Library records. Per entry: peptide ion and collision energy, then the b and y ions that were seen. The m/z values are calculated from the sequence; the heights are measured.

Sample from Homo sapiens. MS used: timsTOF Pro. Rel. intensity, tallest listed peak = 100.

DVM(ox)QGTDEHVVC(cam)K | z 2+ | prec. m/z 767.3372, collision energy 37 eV
307.143 57 y_2
362.138 81 b_3
406.212 57 y_3
490.197 77 b_4
505.280 75 y_4
547.218 56 b_5
642.339 63 y_5
648.266 46 b_6
763.293 37 b_7
771.382 100 y_6
886.409 35 y_7
892.335 43 b_8
987.456 45 y_8
1029.394 64 b_9
1044.478 45 y_9
1128.463 60 b_10
1172.536 46 y_10
1227.531 53 b_11

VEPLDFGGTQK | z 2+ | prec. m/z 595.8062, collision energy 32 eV
229.118 31 b_2
326.171 31 b_3
376.219 25 y_3
433.241 9 y_4
490.262 63 y_5
637.330 79 y_6
752.357 83 y_7
865.441 66 y_8
962.494 100 y_9
1044.500 13 b_10

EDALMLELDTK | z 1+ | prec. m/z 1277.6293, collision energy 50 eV
476.271 100 y_4
560.238 80 b_5
605.314 100 y_5
673.323 92 b_6
718.398 82 y_6
802.365 43 b_7
849.439 32 y_7
915.449 67 b_8
1030.476 42 b_9
1033.560 68 y_9
1131.524 18 b_10

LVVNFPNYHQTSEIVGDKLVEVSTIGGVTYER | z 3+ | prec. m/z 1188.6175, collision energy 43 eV
426.271 86 b_4
568.273 50 y_4
573.340 79 b_5
667.341 72 y_5
724.362 59 y_6
781.384 53 y_7
1021.521 53 b_18^2
1078.063 100 b_19^2
1082.548 38 y_10
1084.557 52 b_9
1127.597 56 b_20^2
1181.616 55 y_11
1192.118 64 b_21^2
1309.177 51 y_24^2
1310.659 47 y_12
1409.727 46 y_13
1496.257 73 y_27^2
1695.367 53 b_31^2

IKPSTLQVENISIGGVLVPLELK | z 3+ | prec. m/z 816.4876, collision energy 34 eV
242.186 41 b_2
527.319 28 b_5
555.811 73 b_10^2
569.366 58 y_11^2
599.376 16 y_5
612.353 30 b_11^2
612.882 64 y_12^2
655.869 100 b_12^2
698.445 37 y_6
726.445 24 y_14^2
740.922 33 b_14^2
768.461 24 b_7
811.529 33 y_7
818.967 34 b_16^2
875.509 38 b_17^2
910.597 30 y_8
967.619 18 y_9
996.572 16 b_9
1024.640 50 y_10
1103.638 43 y_21^2
1110.615 38 b_10
1137.724 39 y_11
1224.756 28 y_12
1423.816 34 b_13

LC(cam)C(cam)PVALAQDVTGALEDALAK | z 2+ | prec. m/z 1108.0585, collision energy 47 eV
274.122 50 b_2
402.271 68 y_4
434.153 75 b_3
630.274 100 b_5
646.341 80 y_6
701.311 77 b_6
759.425 57 y_7
814.395 48 b_7
830.462 55 y_8
885.432 42 b_8
887.483 34 y_9
988.531 59 y_10
1013.491 44 b_9
1128.518 59 b_10
1330.685 38 y_13
1401.722 43 y_14

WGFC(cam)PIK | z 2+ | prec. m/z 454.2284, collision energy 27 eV
260.197 37 y_2
357.250 41 y_3
391.176 79 b_3
517.280 100 y_4
664.349 52 y_5
721.370 48 y_6
761.344 29 b_6

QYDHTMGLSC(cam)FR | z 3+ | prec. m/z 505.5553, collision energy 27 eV
322.187 53 y_2
482.218 51 y_3
517.224 55 b_9^2
544.215 39 b_4
569.250 100 y_4
682.334 52 y_5
693.800 41 y_11^2
739.356 99 y_6
833.325 41 b_7
870.396 35 y_7
971.444 48 y_8

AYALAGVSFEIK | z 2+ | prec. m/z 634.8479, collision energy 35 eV
235.108 6 b_2
306.145 69 b_3
419.229 78 b_4
536.308 38 y_4
623.340 100 y_5
722.408 59 y_6
779.430 39 y_7
850.467 51 y_8
963.551 19 y_9
1034.588 19 y_10